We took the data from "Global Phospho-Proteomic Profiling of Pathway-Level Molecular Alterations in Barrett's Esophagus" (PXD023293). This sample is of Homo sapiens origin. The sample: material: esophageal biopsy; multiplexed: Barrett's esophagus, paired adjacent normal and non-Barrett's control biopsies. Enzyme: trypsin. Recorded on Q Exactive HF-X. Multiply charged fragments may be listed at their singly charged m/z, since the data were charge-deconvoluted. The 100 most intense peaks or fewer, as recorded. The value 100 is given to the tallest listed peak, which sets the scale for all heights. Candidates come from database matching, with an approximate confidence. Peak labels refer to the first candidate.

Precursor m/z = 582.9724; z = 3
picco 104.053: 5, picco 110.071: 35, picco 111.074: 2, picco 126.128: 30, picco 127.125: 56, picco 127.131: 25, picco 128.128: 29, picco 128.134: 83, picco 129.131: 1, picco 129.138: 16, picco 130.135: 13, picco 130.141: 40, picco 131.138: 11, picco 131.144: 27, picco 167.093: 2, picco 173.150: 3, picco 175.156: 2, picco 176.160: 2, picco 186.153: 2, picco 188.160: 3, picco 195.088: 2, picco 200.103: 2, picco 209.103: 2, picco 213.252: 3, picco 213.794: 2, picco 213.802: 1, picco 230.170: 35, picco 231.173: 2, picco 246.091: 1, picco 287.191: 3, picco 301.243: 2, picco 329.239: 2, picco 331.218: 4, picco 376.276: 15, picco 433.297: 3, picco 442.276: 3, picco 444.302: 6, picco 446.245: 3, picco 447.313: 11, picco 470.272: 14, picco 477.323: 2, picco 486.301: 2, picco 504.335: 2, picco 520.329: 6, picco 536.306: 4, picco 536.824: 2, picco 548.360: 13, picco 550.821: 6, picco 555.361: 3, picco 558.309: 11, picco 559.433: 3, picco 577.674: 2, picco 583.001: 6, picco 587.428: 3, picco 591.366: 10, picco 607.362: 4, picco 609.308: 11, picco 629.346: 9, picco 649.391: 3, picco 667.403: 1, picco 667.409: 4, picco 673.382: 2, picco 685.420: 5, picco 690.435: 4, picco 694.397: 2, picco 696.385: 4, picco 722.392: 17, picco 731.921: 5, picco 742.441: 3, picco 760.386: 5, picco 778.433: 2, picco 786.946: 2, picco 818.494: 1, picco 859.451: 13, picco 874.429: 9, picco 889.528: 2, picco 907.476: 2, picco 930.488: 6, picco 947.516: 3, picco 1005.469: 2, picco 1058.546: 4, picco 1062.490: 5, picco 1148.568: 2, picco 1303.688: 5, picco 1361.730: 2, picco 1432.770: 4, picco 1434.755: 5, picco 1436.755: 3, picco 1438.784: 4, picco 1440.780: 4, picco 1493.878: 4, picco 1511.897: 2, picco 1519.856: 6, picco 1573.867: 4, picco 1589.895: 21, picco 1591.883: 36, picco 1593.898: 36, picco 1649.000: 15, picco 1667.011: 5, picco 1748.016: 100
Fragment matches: 376.276 -> y1 +K(tmt), 447.313 -> y2 +A, 548.360 -> y3 +T, 685.420 -> y4 +H, 742.441 -> y5 +G, 329.239 -> b1 +(tmt)-V, 558.309 -> b3 +ND, 629.346 -> b4 +A, 760.386 -> b5 +M, 874.429 -> b6 +N, 1005.469 -> b7 +M, 1062.490 -> b8 +G, 667.409 -> y4-H2O, 301.243 -> a1, 104.053 -> M immonium, 110.071 -> H immonium, 230.170 -> whole tag, 126.128 -> reporter ion, 127.125 -> reporter ion, 127.131 -> reporter ion, 128.128 -> reporter ion, 128.134 -> reporter ion, 129.131 -> reporter ion, 129.138 -> reporter ion, 130.135 -> reporter ion, 130.141 -> reporter ion, 131.138 -> reporter ion, 131.144 -> reporter ion, 111.074 -> H immonium+i, 231.173 -> whole tag+i
Call: (tmt)-VNDAMNMGHTAK(tmt), probability 99%
PTMs: a TMT 6/10/11-plex tag on the N-terminus and a TMT 6/10/11-plex tag on K12
Formula: C67[13C]8H125N19[15N]2O22S2
Calculated monoisotopic mass: 1745.8959 Da
Precursor mass error: -0.3 ppm
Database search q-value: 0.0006
Protein: Ubiquinone biosynthesis protein COQ9, mitochondrial (COQ9, O75208)
Protein's organism: Homo sapiens